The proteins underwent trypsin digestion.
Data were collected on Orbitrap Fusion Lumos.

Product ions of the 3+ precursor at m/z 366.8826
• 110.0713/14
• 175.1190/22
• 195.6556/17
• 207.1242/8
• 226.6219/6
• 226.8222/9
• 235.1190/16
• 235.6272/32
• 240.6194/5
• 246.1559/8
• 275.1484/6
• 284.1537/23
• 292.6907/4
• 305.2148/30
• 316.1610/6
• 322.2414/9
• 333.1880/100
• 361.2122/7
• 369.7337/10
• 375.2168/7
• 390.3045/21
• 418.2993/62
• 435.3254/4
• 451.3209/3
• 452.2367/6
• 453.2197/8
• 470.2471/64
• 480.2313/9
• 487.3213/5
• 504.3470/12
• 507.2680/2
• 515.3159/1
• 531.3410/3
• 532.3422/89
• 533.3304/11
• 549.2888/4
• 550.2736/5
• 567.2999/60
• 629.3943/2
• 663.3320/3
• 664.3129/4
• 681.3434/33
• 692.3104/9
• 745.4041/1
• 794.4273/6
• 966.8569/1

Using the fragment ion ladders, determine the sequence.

Neutral mass 1097.626 Da (precursor m/z 366.8826, 3+).

Starting from water plus a proton (19.018), the y series reads from the C-terminus:
y1 175.1190: +156.1012 = R
y2 246.1559: +71.0369 = A
y3 333.1880: +87.0321 = S
y4 470.2471: +137.0591 = H
y5 567.2999: +97.0528 = P
y6 681.3434: +114.0435 = N
Step from the final y ion to the whole peptide (MH+): 417.29 = L/I with the terminal +304.21

b-ion series, N-terminus onward, starting at 1.007 (a proton):
b1 418.2993: +417.2920 = L/I with the terminal +304.21
b2 532.3422: +114.0429 = N
b3 629.3943: +97.0521 = P

The matching sequence is [TMTpro]-INPHSAR, which has a calculated mass of 1097.627 Da. The masses do not tell L from I, so that choice is not read from the ladders.

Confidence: 99%
Explained peaks: 110.0713: Imm-H, 175.1190: y1, 207.1242: int(PH-CO), 226.6219: y4-H2O^2, 235.1190: int(PH), 235.6272: y4^2, 246.1559: y2, 275.1484: y5-H2O^2, 284.1537: y5^2, 305.2148: whole tag, 316.1610: y3-NH3, 333.1880: y3, 375.2168: b4-NH3^2, 390.3045: a1, 418.2993: b1, 452.2367: y4-H2O, 453.2197: y4-NH3, 470.2471: y4, 504.3470: a2, 515.3159: b2-NH3, 532.3422: b2, 549.2888: y5-H2O, 550.2736: y5-NH3, 567.2999: y5, 629.3943: b3, 663.3320: y6-H2O, 664.3129: y6-NH3, 681.3434: y6